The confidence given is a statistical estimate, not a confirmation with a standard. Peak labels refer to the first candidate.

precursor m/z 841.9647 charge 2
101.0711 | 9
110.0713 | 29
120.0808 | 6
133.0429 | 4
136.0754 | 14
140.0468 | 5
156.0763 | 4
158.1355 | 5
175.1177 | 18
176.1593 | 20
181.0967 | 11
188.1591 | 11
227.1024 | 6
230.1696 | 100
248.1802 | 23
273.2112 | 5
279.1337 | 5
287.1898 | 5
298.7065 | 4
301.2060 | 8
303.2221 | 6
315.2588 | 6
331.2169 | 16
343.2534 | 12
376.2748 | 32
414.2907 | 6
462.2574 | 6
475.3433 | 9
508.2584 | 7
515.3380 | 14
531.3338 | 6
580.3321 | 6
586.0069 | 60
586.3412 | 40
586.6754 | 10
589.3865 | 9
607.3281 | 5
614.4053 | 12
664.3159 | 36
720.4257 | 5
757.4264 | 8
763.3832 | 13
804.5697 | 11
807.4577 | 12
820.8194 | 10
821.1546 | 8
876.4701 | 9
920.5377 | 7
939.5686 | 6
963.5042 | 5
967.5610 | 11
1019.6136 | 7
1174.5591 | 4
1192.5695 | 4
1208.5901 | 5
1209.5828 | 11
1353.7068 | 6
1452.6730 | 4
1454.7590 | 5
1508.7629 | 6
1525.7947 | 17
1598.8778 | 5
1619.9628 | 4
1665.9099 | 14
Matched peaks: 230.1696: whole tag | 303.2221: a_1 | 331.2169: b_1 | 376.2748: y_1 | 462.2574: b_2 | 475.3433: y_2 | 589.3865: y_3 | 664.3159: b_4 | 720.4257: y_4 | 763.3832: b_5 | 807.4577: y_5 | 876.4701: b_6 | 920.5377: y_6 | 963.5042: b_7 | 1019.6136: y_7 | 1208.5901: b_9
Possible identities:
  [+229.1629]-TMSDVLSMNVK[+229.1629] | confident
Calculated monoisotopic mass: 1681.9149 Da; Mass error: -0.0 ppm; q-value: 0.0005; From protein: WSC domain-containing protein (NEMVEDRAFT_v1g217904, A7SV14); Location: 30-40; Precursor neutral mass: 1681.915 Da

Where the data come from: Organism: Nematostella vectensis. Sample conditions: material: decellularized mesoglea (extracellular matrix). Digestion protease: trypsin. Instrument used: Q Exactive.